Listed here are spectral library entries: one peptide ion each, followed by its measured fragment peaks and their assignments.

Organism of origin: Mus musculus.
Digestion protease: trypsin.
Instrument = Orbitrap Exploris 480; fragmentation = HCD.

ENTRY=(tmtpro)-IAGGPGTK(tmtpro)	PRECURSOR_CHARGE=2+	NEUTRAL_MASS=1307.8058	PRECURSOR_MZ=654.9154
| mass/charge | rel_int | annotation |
| ----- | ----- | ----- |
| 1148.6853 | 1000 |  |
| 418.3014 | 669 | b1 |
| 1147.6887 | 639 |  |
| 891.5288 | 634 | y7 |
| 706.4475 | 528 | y4 |
| 820.4919 | 487 | y6 |
| 1153.7019 | 426 |  |
| 305.2163 | 423 | cleaved tag |
| 175.1201 | 404 |  |
| 451.3231 | 353 | y1 |
| 390.3055 | 325 | a1 |
| 603.3820 | 311 | b4 |
| 489.3389 | 306 | b2 |
| 230.1720 | 279 |  |
| 763.4689 | 240 | y5 |
| 684.3484 | 192 |  |
| 546.3615 | 190 | b3 |
| 226.1205 | 173 |  |
| 1146.6919 | 166 |  |
| 233.1819 | 143 |  |
| 1004.6154 | 132 |  |
| 732.4070 | 129 |  |
| 821.4071 | 120 |  |
| 388.2911 | 120 |  |
| 547.2880 | 116 |  |
| 522.2711 | 111 |  |
| 232.1787 | 108 |  |
| 573.2988 | 107 |  |
| 659.3540 | 102 |  |
| 366.7077 | 100 |  |
| 1076.6500 | 96 |  |
| 552.3712 | 96 | y2 |
| 757.4584 | 94 | b6 |
| 272.1737 | 93 |  |
| 858.5095 | 91 | b7 |
| 421.2219 | 90 |  |
| 1130.6687 | 85 |  |
| 638.3746 | 83 |  |
| 262.1531 | 81 |  |
| 731.3886 | 80 |  |
| 621.2953 | 76 |  |
| 609.3939 | 74 | y3 |
| 635.3557 | 65 |  |
| 546.3095 | 64 |  |
| 920.4795 | 62 |  |
| 246.1581 | 60 |  |
| 596.2075 | 60 |  |
| 158.0935 | 60 |  |
| 514.1440 | 59 |  |
| 700.3062 | 59 |  |
| 141.1031 | 58 |  |
| 876.5153 | 58 |  |
| 578.6191 | 57 |  |
| 1079.6578 | 56 |  |
| 383.1957 | 55 |  |
| 1129.6721 | 55 |  |
| 120.0815 | 55 |  |
| 540.9391 | 55 |  |
| 304.2328 | 54 |  |
| 687.3625 | 53 |  |
| 136.0767 | 53 |  |
| 730.3915 | 52 |  |
| 233.1886 | 51 |  |
| 541.2719 | 51 |  |
$$$$
Estimated confidence: 0.99

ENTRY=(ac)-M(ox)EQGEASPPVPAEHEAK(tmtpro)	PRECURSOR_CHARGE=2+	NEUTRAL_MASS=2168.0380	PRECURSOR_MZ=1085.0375
| mass/charge | rel_int | annotation |
| ----- | ----- | ----- |
| 689.8911 | 1000 | y10(2+) |
| 1378.7750 | 577 | y10 |
| 190.0545 | 425 | b1 |
| 543.3029 | 353 |  |
| 504.1792 | 285 | b4 |
| 788.4636 | 272 | y4 |
| 522.3609 | 262 | y2 |
| 294.1832 | 241 | internal-PPV |
| 651.4042 | 209 | y3 |
| 258.1106 | 200 | internal-EQ |
| 1281.7261 | 180 | y9 |
| 633.2221 | 162 | b5 |
| 451.3234 | 160 | y1 |
| 447.1568 | 140 | b3 |
| 336.1244 | 116 |  |
| 1218.6366 | 109 |  |
| 1465.8102 | 108 | y11 |
| 315.1320 | 105 | internal-EQG |
| 444.1751 | 104 | internal-EQGE |
| 440.1805 | 100 | b4-CH4SO |
| 569.2244 | 96 | b5-CH4SO |
| 240.0996 | 94 | internal-EQ-H2O |
| 917.5092 | 91 | y5 |
| 319.0977 | 90 | b2 |
| 857.4221 | 85 |  |
| 297.1210 | 84 | internal-EQG-H2O |
| 383.1588 | 73 | b3-CH4SO |
| 1222.6509 | 72 |  |
| 282.1469 | 72 | internal-SPP |
| 427.1487 | 70 |  |
| 266.1887 | 69 |  |
| 298.1051 | 68 |  |
| 728.3762 | 67 |  |
| 988.5421 | 67 | y6 |
| 733.4080 | 66 | y11(2+) |
| 1184.6698 | 66 | y8 |
| 635.2793 | 66 | internal-PAEHEA |
| 255.0995 | 64 | b2-CH4SO |
| 486.1689 | 64 | b4-H2O |
| 591.3168 | 63 | internal-PPVPAE |
| 564.2444 | 61 | internal-PAEHE |
| 305.2168 | 61 | cleaved tag |
| 1067.5924 | 59 | y7-H2O |
| 1221.6473 | 56 |  |
| 640.2601 | 51 | b6-CH4SO |
| 616.1948 | 50 | b5-NH3 |
| 230.1721 | 48 |  |
| 615.2112 | 48 | b5-H2O |
| 318.1134 | 47 |  |
| 1975.5531 | 42 |  |
| 925.4635 | 42 |  |
| 1217.6344 | 40 |  |
| 429.1456 | 40 | b3-H2O |
| 1377.7665 | 40 |  |
| 409.1379 | 39 |  |
| 186.0887 | 39 | internal-QG |
| 653.2880 | 38 |  |
| 462.2739 | 38 | internal-PPVPA |
| 931.4791 | 36 |  |
| 1484.5562 | 36 |  |
| 157.0980 | 35 |  |
| 575.7720 | 35 |  |
| 2159.0071 | 35 |  |
| 200.3806 | 33 |  |
$$$$
Estimated confidence: 0.99